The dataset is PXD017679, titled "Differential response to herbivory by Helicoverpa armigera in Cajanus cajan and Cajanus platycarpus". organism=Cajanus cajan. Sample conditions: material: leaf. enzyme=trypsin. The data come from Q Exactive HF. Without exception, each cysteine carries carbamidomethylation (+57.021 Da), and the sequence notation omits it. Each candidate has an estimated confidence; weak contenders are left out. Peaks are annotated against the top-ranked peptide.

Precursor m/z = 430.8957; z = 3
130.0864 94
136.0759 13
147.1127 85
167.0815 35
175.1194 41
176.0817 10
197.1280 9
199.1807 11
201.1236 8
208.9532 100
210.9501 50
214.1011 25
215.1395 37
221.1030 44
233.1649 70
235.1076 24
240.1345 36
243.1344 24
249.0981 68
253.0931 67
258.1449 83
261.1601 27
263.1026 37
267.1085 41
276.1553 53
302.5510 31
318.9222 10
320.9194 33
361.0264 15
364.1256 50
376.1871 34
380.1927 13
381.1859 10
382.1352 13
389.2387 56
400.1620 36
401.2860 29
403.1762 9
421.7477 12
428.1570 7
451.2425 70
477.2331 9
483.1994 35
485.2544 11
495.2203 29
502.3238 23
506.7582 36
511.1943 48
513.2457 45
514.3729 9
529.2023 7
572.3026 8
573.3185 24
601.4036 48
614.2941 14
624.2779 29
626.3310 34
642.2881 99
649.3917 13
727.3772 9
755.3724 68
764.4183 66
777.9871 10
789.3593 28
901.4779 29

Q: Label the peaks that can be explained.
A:
m/z 147.1127: y1 +K
m/z 276.1553: y2 +E
m/z 389.2387: y3 +L
m/z 502.3238: y4 +L
m/z 649.3917: y5 +F
m/z 764.4183: y6 +D
m/z 901.4779: y7 +H
m/z 451.2425: y7^2
m/z 572.3026: y9^2 +LE
m/z 261.1601: b2 +FL
m/z 642.2881: b5 +EHD
m/z 789.3593: b6 +F
m/z 130.0864: y1-NH3
m/z 258.1449: y2-H2O
m/z 506.7582: y8-H2O^2
m/z 624.2779: b5-H2O
m/z 233.1649: a2
m/z 614.2941: a5
m/z 364.1256: internal EHD-H2O
m/z 376.1871: internal DFL
m/z 380.1927: internal LEH
m/z 382.1352: internal EHD
m/z 400.1620: internal HDF
m/z 495.2203: internal LEHD
m/z 513.2457: internal HDFL
m/z 529.2023: internal EHDF

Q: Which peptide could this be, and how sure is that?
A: FLEHDFLLEK (confidence 99%)

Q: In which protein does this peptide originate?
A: Villin-4 (KK1_016917, A0A151T5S9), residues 681 to 690 (other genes whose proteins hold it: 1).

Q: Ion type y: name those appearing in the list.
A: y1, y2, y3, y4, y5, y6, y7 and y9.

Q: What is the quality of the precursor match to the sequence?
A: Error in ppm: -0.2 (calculated m/z 430.8958).